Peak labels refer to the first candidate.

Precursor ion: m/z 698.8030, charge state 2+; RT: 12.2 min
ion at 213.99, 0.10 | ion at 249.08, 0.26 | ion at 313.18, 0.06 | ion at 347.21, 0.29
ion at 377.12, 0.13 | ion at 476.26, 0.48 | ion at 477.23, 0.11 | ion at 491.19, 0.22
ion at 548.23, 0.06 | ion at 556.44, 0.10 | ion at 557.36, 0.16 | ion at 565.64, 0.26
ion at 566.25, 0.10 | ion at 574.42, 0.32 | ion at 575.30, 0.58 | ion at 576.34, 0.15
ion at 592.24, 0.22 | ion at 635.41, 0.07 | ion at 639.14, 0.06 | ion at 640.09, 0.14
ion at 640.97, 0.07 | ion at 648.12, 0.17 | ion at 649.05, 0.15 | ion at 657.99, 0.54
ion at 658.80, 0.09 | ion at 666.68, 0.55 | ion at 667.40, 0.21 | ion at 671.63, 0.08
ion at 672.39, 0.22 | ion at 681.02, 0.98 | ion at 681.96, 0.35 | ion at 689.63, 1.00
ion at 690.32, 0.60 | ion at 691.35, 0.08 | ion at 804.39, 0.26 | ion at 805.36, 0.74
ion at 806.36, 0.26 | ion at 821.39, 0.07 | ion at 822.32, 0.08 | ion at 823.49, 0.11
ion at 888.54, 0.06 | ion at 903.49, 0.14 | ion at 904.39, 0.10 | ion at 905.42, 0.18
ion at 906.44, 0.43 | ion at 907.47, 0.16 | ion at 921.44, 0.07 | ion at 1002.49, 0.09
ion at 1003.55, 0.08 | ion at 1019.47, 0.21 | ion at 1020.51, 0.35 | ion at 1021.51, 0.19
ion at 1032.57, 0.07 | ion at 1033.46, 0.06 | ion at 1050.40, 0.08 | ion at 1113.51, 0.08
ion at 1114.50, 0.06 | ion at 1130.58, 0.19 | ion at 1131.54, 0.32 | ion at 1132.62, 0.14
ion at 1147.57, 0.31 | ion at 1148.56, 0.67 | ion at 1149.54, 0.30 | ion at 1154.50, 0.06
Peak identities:
347.21 → y3 +TAR
476.26 → y4 +E
575.30 → y5 +V
690.32 → y6 +D
805.36 → y7 +N[+0.9840]
906.44 → y8 +T
1020.51 → y9 +N
1148.56 → y10 +Q
249.08 → b2 +TM[+15.9949]
377.12 → b3 +Q
491.19 → b4 +N
592.24 → b5 +T
822.32 → b7 +N[+0.9840]D
921.44 → b8 +V
1050.40 → b9 +E
557.36 → y5-H2O
888.54 → y8-H2O
1002.49 → y9-H2O
1131.54 → y10-NH3
1032.57 → b9-H2O
689.63 → p-H2O^2
477.23 → y4 isotope
576.34 → y5 isotope
691.35 → y6 isotope
806.36 → y7 isotope
907.47 → y8 isotope
1021.51 → y9 isotope
1132.62 → y10-NH3 isotope
1149.54 → y10 isotope
Putative peptide: TM[+15.9949]QNTN[+0.9840]DVETAR
Estimated probability: 98%
Modifications: oxidation on M2 and deamidation on N6 | Mass error: -1.6 ppm | Share of listed intensity explained: 56% | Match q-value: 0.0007 | Neutral mass: 1395.591 Da

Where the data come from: Organism of origin: Homo sapiens. The sample: strain: HEK293T; material: cells, streptavidin pull-down of biotinylated proteins; genotype: BioID-CTNNB1 fusion, transient; treatment: biotin; dose: 50 µM biotin; time: 18 h biotin labelling; medium: DMEM with 10% fetal bovine serum. The enzyme used for digestion was trypsin. MS2 spectra: CID, acquired on LTQ Orbitrap Velos. Fragment masses are of low resolution, good to about 0.5 m/z.